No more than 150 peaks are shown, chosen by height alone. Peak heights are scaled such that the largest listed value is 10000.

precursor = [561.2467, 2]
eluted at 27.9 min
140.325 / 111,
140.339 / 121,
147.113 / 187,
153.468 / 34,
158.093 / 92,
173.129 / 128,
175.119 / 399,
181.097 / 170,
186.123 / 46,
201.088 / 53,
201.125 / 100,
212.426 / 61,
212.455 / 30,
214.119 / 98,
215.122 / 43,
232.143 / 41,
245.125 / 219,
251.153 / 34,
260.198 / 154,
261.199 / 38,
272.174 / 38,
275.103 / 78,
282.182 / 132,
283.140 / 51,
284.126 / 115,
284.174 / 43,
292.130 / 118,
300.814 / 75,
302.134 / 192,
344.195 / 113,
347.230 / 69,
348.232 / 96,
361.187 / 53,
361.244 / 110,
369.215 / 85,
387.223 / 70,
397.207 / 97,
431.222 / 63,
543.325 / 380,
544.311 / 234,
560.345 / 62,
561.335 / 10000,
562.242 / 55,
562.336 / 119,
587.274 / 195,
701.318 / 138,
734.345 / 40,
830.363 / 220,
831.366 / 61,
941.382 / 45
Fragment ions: 175.119 (y1 +R), 232.143 (y2 +G), 361.187 (y3 +E), 587.274 (y5 +PE), 701.318 (y6 +N), 830.363 (y7 +E), 292.130 (b2 +YQ), 158.093 (y1-NH3), 941.382 (y8-NH3), 275.103 (b2-NH3), 831.366 (y7 iso1)
Best match: YQENPEEGR
Reliability: firm, 99%
Modifications: none | Elemental formula: C46H68N14O19 | Calculated monoisotopic mass: 1120.4785 Da | Precursor error: +0.3 ppm | Cleavages seen: 6 of 8 | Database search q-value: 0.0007 | From protein: Flavin-containing monooxygenase (Fmo5, A6K3B5) | Organism: Rattus norvegicus

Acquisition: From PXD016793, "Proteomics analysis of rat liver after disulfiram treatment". Derived from Rattus norvegicus. Recorded for this sample: strain: Sprague-Dawley; material: liver; treatment: none (standard diet alone); dose: 0 mg/kg body weight; medium: standard diet; time: 12 weeks. The protease used was trypsin. Mass spectrometer: Q Exactive. Fragmentation method: HCD.